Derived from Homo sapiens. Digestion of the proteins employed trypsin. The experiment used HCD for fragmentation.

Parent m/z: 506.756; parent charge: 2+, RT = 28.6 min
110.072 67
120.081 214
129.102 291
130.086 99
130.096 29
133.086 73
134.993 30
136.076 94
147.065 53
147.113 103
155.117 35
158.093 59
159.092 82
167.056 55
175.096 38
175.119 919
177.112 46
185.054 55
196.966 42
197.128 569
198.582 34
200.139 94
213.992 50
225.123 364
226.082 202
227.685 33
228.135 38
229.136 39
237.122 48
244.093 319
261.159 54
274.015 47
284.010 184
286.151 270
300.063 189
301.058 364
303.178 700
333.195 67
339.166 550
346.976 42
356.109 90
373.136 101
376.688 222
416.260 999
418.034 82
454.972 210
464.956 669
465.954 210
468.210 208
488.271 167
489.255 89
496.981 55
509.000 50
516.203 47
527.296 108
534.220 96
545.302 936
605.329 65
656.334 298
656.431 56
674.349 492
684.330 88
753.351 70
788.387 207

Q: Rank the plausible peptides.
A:
#1 (pyro)-QLNEELQR - 99%

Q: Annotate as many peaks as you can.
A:
- 158.093: y1-17
- 175.119: y1
- 197.128: a2
- 200.139: LN-28 internal
- 225.123: b2
- 226.082: NE-18 internal
- 228.135: LN internal
- 244.093: NE internal
- 286.151: y2-17
- 303.178: y2
- 339.166: b3
- 373.136: NEE internal
- 416.260: y3
- 468.210: b4
- 527.296: y4-18
- 545.302: y4
- 656.334: y5-18
- 674.349: y5
- 788.387: y6

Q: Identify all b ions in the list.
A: b2, b3 and b4.